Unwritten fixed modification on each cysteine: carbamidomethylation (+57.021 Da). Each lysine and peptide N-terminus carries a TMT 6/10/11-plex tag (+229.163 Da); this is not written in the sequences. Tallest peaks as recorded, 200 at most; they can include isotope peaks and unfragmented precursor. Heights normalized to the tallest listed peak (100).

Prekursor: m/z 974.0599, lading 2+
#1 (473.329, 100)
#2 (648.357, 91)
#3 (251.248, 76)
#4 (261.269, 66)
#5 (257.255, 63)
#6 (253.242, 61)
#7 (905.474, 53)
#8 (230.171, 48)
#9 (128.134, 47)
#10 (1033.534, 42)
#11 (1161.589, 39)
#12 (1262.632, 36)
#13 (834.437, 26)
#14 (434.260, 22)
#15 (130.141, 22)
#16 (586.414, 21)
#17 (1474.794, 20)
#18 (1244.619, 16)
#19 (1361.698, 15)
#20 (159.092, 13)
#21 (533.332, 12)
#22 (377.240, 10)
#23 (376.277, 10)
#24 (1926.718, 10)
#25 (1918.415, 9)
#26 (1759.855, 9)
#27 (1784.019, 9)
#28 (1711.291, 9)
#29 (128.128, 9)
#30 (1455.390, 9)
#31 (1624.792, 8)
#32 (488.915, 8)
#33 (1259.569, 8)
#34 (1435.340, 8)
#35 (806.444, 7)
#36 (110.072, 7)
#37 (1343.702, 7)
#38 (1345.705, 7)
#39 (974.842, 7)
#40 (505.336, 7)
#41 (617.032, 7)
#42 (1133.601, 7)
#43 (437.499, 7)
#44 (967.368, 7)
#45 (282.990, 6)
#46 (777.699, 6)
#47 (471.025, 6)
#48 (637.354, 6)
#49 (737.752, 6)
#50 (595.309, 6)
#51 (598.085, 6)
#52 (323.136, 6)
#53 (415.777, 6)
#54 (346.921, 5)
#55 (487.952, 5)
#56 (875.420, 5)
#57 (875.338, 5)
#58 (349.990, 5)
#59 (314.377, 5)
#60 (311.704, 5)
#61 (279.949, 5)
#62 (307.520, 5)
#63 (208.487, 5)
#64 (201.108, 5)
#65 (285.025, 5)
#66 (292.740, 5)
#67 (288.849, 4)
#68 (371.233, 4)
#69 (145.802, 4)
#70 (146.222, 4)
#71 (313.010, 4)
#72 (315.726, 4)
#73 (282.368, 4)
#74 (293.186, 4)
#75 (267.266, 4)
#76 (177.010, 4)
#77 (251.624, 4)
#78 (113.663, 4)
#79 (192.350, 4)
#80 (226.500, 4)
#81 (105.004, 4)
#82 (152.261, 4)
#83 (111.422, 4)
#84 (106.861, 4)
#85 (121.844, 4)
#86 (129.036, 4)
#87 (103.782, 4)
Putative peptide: FGVDWAQQTVIPK
Probability: 99%
PTMs: only the fixed ones | Elemental formula: C86[13C]8H145N19[15N]2O23 | Precursor error: +1.1 ppm | Protein: Serine/threonine-protein phosphatase 2A regulatory subunit A (MGAL_10B028679, A0A8B6HB25) | Residues: 474-486 | Taxon: Mytilus galloprovincialis
Fragment assignments: reporter at 128.128, reporter at 128.134, reporter at 130.141, imm(W) at 159.092, tag ion at 230.171, y1 at 376.277, b1 at 377.240, b2 at 434.260, y2 at 473.329, a3 at 505.336, b3 at 533.332, y3 at 586.414, b4 at 648.357, a5 at 806.444, b5 at 834.437, b6 at 905.474, b7 at 1033.534, a8 at 1133.601, b8 at 1161.589, b9-H2O at 1244.619, b9 at 1262.632, b10-H2O at 1343.702, b10 at 1361.698, b11 at 1474.794

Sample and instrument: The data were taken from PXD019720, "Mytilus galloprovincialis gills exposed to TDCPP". The biological material was derived from Mytilus galloprovincialis. Experimental condition: run type: fraction series; material: gills; mixed conditions: control, solvent control (acetone) and TDCPP 10 µg/L at 7 and 28 days; extract: high pH reversed-phase peptide fraction; fraction: fraction 7. Proteins were cut into peptides with trypsin. MS used: LTQ Orbitrap Elite.